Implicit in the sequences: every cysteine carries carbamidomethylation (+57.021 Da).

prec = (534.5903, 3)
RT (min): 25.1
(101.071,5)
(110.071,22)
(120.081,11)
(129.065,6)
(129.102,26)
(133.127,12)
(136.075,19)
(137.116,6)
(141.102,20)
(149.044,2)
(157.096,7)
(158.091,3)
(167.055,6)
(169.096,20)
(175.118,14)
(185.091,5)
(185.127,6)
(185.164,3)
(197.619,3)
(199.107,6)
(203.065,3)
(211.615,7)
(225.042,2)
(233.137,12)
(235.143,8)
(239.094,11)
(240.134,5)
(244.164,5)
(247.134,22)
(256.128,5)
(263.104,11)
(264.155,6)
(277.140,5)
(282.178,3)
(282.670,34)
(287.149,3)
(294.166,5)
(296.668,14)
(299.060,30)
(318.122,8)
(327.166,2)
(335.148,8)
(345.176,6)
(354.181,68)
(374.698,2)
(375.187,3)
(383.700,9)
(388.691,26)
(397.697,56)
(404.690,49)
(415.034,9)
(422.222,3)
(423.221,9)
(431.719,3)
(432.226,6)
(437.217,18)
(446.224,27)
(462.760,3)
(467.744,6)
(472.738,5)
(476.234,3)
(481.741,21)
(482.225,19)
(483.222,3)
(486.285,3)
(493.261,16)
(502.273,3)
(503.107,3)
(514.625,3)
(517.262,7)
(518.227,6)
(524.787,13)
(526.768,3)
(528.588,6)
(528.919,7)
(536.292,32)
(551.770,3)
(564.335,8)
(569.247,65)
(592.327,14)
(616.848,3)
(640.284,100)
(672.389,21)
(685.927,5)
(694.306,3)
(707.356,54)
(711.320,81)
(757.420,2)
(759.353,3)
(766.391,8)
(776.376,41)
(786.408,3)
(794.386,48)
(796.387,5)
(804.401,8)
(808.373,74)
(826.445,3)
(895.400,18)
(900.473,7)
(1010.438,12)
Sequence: HRQAVDSPAASFCR [0.99]
Chemical formula: C66H104N24O21S; Calculated monoisotopic mass: 1600.7529 Da; Error: -2.4 ppm; Explained intensity: 71%; Measured neutral mass: 1600.749 Da
Fragment matches: imm. Q (101.071) | imm. H (110.071) | imm. F (120.081) | PA-CO internal (141.102) | SP-CO internal (157.096) | y1-NH3 (158.091) | PA internal (169.096) | y1 (175.118) | SP internal (185.091) | DS internal (203.065) | b3 2+ (211.615) | PAA internal (240.134) | b4 2+ (247.134) | SPA internal (256.128) | b2-NH3 (277.140) | b2 (294.166) | b5 2+ (296.668) | y2-NH3 (318.122) | SPAA internal (327.166) | y2 (335.148) | b6-H2O 2+ (345.176) | b6 2+ (354.181) | b7-H2O 2+ (388.691) | b7 2+ (397.697) | y7 2+ (404.690) | b3 (422.222) | b8-H2O 2+ (437.217) | b8 2+ (446.224) | b9-H2O 2+ (472.738) | b4-NH3 (476.234) | b9 2+ (481.741) | b4 (493.261) | b10 2+ (517.262) | precursor-H2O 3+ (528.588) | precursor-NH3 3+ (528.919) | b11-H2O 2+ (551.770) | a5 (564.335) | y4 (569.247) | b5 (592.327) | y5 (640.284) | b6 (707.356) | y6 (711.320) | a7 (766.391) | b7-H2O (776.376) | b7 (794.386) | y7 (808.373) | y8 (895.400) | y9 (1010.438)

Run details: Sample source (organism): Homo sapiens. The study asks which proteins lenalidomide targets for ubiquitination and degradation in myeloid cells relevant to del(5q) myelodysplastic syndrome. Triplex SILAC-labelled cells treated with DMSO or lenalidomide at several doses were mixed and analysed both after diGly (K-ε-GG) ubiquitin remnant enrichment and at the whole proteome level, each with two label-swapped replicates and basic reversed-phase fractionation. The digest was prepared with trypsin. Fragmented by HCD.